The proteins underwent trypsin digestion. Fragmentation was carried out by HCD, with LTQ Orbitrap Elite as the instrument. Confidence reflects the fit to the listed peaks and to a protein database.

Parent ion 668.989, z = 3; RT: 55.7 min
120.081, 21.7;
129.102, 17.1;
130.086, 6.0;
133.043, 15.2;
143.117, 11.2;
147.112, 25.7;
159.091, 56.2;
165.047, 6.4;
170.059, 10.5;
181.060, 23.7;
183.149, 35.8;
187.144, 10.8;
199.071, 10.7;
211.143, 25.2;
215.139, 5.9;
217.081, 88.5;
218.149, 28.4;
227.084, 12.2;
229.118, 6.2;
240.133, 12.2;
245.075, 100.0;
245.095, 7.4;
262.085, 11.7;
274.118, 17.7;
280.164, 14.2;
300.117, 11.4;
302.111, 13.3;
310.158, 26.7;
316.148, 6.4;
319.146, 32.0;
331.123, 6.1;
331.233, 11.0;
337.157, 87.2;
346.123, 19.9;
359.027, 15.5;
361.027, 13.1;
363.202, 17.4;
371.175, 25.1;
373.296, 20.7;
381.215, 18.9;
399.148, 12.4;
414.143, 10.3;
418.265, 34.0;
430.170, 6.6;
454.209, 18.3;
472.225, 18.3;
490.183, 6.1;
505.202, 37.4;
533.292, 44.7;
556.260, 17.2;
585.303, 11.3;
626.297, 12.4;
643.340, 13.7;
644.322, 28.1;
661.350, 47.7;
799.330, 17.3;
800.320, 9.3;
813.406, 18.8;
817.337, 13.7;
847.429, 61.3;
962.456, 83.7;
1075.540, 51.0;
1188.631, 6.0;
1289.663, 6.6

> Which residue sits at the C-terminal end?
It is lysine (K).

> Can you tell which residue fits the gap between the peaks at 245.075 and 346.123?
The spacing of 101.048 matches threonine (T), whose residue mass is 101.048.

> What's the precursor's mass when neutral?
2003.945 Da, from (m/z − 1.00728) × 3.

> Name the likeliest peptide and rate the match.
DETPLC[+57.0215]TLLDWQDSLAK (firm)

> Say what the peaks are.
245.075 b2
217.081 a2
962.456 y8
847.429 y7
159.091 Imm-W
1075.540 y9
661.350 y6
533.292 y5
183.149 internal PL-28
418.265 y4
218.149 y2
644.322 y6-17
147.112 y1
211.143 internal PL
371.175 internal PLC[+57.0215]
346.123 b3
274.118 internal DW-28
799.330 b7-18
556.260 b5
129.102 y1-18
133.043 Imm-C(cam)
643.340 y6-18
817.337 b7
302.111 internal DW
262.085 internal C[+57.0215]T
585.303 internal PLC[+57.0215]TL
331.233 y3
187.144 internal TL-28
1289.663 y11
430.170 internal DWQ
316.148 internal DSL
229.118 internal LD
331.123 internal QDS
1188.631 y10
130.086 y1-17
215.139 internal TL